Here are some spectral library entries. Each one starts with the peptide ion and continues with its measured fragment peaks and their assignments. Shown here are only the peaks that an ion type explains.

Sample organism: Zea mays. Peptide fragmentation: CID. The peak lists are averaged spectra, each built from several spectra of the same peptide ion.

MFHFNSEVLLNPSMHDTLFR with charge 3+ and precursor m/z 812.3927
1217.552[29.7] [y10]
1105.491[44.5] [b9]
1103.517[100.0] [y9]
1010.490[32.6] [y17++]
1006.462[21.5] [y8]
992.423[63.6] [b8]
928.455[19.1] [y16-NH3++]
919.432[47.8] [y7]
893.352[41.6] [b7]
806.381[31.4] [precursor-H2O+++]
788.391[46.7] [y6]
768.705[18.2] [y19+++]
719.683[72.6] [y18+++]
677.276[24.3] [b5]
666.318[34.2] [y11++ isotope]
665.823[23.3] [y11++]
658.311[25.3] [b11-NH3++]
651.340[31.4] [y5]
609.777[31.4] [y10++ isotope]
609.280[25.1] [y10++]
563.237[25.7] [b4]
553.255[63.1] [b9++]
552.258[68.7] [y9++]
536.312[18.4] [y4]
488.195[23.2] [b8-NH3++]
416.168[65.3] [b3]
P(correct): 99%